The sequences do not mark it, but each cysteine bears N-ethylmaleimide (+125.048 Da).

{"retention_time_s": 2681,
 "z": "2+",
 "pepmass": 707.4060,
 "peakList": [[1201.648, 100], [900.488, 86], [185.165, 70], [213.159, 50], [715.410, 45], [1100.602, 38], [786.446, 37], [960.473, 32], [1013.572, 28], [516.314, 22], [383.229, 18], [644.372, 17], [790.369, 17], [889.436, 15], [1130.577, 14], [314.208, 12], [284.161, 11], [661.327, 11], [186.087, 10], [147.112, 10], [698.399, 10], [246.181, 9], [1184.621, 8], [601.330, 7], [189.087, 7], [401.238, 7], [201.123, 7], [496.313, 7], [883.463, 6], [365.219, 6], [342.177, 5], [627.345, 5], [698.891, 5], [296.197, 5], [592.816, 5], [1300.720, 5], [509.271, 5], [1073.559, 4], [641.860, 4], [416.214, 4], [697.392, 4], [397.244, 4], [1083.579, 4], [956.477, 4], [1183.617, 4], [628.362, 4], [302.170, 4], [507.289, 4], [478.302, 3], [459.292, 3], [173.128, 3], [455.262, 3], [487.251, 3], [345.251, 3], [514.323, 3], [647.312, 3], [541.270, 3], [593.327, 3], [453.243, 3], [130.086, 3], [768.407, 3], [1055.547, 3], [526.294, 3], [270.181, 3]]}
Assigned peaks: y12 at 1201.648, y9 at 900.488, a2 at 185.165, b2 at 213.159, y7 at 715.410, y11 at 1100.602, y8 at 786.446, y10 at 1013.572, y5 at 516.314, b4-H2O at 383.229, y6 at 644.372, b3 at 314.208, int. TSL-H2O at 284.161, y1 at 147.112, precursor-H2O^2 at 698.399, y2 at 246.181, y12-NH3 at 1184.621, y12^2 at 601.330, int. TS at 189.087, b4 at 401.238, int. VT at 201.123, b5-H2O at 496.313, y9-NH3 at 883.463, y6-NH3 at 627.345, precursor-NH3^2 at 698.891, b3-H2O at 296.197, y12-NH3^2 at 592.816, y13 at 1300.720, y13-H2O^2 at 641.860, int. TSLN at 416.214, y11-NH3 at 1083.579, b6 at 628.362, int. TSL at 302.170, y10^2 at 507.289, y4 at 459.292, int. VT-CO at 173.128, y3 at 345.251, b5 at 514.323, y1-NH3 at 130.086
Assignment: IVTSLNAAQGNVVK (0.99)
Molecular formula: C61H108N18O20 | Taxon: Rhodotorula toruloides
Likely interfering peptide: ANVGIAVEGATDAAR/2 at m/z 707.87, with b2 at 186.087, b4 at 342.177, b5 at 455.262, b6 at 526.294, y7 at 661.327, y8 at 790.369, y9 at 889.436, y10 at 960.473, y11 at 1073.559, y12 at 1130.577

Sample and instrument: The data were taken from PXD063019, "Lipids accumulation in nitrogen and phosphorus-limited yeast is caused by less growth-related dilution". The study's record names Yarrowia lipolytica and Rhodotorula toruloides. Experimental condition: strain: IFO0880; material: cells; method: label-free data-dependent acquisition, Orbitrap Fusion Lumos. The digesting enzyme was trypsin. The peptide ions were fragmented by HCD.